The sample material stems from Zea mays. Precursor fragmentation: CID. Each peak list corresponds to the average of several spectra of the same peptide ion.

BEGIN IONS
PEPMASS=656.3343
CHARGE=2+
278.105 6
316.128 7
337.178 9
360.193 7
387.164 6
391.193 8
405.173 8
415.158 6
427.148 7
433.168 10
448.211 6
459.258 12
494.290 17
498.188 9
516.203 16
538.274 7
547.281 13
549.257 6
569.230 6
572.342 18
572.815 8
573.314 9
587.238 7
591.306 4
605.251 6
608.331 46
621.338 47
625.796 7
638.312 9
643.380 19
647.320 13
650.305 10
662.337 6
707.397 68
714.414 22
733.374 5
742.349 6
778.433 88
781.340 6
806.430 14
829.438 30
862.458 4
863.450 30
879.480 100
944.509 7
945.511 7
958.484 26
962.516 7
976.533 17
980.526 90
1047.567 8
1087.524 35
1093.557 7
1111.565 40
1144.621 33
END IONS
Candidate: AEMTTAVNYLAK (confidence 99%)
Modifications: none; Chemical formula: C57H94N14O19S; Share of listed intensity explained: 56%; Bonds covered: 7 of 11; Residues the ladder does not order: A1-E2, Y9-K12
Ions assigned: 278.105 is internal NY, 391.193 is internal NYL, 405.173 is a4, 415.158 is b4-H2O, 433.168 is b4, 448.211 is internal AVNY, 494.290 is y4, 516.203 is b5-H2O, 547.281 is y10-H2O 2+, 587.238 is b6-H2O, 591.306 is y5-NH3, 605.251 is b6, 608.331 is y5, 647.320 is p-H2O 2+, 707.397 is y6, 778.433 is y7, 862.458 is y8-NH3, 879.480 is y8, 962.516 is y9-H2O, 980.526 is y9, 1093.557 is y10-H2O, 1111.565 is y10